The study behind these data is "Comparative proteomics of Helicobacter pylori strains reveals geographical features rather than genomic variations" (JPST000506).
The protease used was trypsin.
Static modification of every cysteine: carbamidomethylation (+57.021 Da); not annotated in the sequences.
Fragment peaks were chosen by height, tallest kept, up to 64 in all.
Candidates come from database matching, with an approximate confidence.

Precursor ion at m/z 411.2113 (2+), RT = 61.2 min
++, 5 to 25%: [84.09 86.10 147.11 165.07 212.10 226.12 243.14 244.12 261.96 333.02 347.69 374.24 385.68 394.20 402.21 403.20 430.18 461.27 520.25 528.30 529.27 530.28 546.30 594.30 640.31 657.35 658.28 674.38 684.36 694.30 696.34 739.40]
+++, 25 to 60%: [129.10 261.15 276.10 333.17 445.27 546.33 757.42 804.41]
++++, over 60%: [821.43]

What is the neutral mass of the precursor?
Mass (neutral) 820.408 Da, computed as (m/z − 1.00728) × 2.

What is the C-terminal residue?
Lysine, symbol K.

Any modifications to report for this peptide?
Yes. Mods: oxidation on M1.

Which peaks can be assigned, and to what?
y1+ +K = 147.11 | y2+ +N = 261.15 | y3+ +I = 374.24 | y4+ +A = 445.27 | y5+ +T = 546.33 | y6+ +Q = 674.38 | b2+ +M[Oxidation]Q = 276.10 | y1-H2O+ = 129.10 | y2-NH3+ = 244.12 | y6-NH3+ = 657.35 | b2-CH4SO+ = 212.10 | b4-H2O+ = 430.18 | b6-NH3+ = 658.28 | precursor-H2O++ = 402.21 | imm. L/I = 86.10

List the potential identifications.
* M[Oxidation]QTAINK (confidence 0.99)

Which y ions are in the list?
y1, y2, y3, y4, y5 and y6.

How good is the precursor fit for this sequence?
The theoretical value, m/z 411.2129, yields a relative error of -3.9 ppm.

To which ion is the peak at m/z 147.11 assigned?
The ion y1+ gives the peak at m/z 147.11; it corresponds to the last residue (K), charge 1+.